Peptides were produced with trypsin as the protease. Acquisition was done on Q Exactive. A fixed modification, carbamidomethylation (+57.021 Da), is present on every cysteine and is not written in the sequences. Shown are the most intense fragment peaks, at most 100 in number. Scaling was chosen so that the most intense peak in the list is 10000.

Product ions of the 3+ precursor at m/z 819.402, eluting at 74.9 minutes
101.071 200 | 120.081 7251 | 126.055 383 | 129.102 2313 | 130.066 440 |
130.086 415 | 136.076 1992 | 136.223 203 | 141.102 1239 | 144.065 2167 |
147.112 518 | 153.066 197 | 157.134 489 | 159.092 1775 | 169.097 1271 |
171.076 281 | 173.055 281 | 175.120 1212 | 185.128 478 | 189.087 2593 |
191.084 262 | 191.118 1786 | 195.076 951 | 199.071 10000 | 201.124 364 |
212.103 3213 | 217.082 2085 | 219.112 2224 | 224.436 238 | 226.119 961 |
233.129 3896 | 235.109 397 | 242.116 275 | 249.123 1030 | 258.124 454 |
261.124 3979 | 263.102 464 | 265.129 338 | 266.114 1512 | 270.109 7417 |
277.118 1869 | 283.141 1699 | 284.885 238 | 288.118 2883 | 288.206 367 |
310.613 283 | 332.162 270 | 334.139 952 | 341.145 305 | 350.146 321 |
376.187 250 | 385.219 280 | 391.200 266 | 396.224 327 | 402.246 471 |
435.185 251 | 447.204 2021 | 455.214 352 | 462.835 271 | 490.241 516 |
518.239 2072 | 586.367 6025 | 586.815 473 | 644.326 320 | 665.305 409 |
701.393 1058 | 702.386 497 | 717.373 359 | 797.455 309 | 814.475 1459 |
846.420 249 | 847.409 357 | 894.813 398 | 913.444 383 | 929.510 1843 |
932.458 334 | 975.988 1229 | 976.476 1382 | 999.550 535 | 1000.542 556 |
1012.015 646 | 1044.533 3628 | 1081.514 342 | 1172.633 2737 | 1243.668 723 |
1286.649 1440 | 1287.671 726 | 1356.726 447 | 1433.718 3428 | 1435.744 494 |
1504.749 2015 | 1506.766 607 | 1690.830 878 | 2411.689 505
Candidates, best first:
1. DTAFAPYWAFNKDDLDALNLR (prob. 99%)
PTMs: none
Formula: C113H162N28O34
Cleavages seen: 17 of 20
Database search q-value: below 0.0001
Neutral mass: 2455.184 Da
Matched peaks:
- b2-H2O, 199.071
- b3-H2O, 270.109
- imm F, 120.081
- y5, 586.367
- internal-PY, 261.124
- internal-PY-CO, 233.129
- y9, 1044.533
- y12, 1433.718
- b3, 288.118
- y10, 1172.633
- a2, 189.087
- internal-AF, 219.112
- b2, 217.082
- internal-APYW, 518.239
- internal-PYW, 447.204
- y13, 1504.749
- imm Y, 136.076
- y8, 929.510
- internal-AF-CO, 191.118
- imm W, 159.092
- y7, 814.475
- y11, 1286.649
- internal-AP, 169.097
- internal-AP-CO, 141.102
- y16^2, 975.988
- y1, 175.120
- y6, 701.393
- y14, 1690.830
- internal-AL-CO, 157.134
- internal-AL, 185.128
- y10^2, 586.815
- y3, 402.246
- internal-WA, 258.124
- internal-PYWAF, 665.305
- y2, 288.206
- y12^2, 717.373
- y7-NH3, 797.455
- y3-NH3, 385.219
- internal-APY, 332.162
- internal-TAFA, 391.200
- b4, 435.185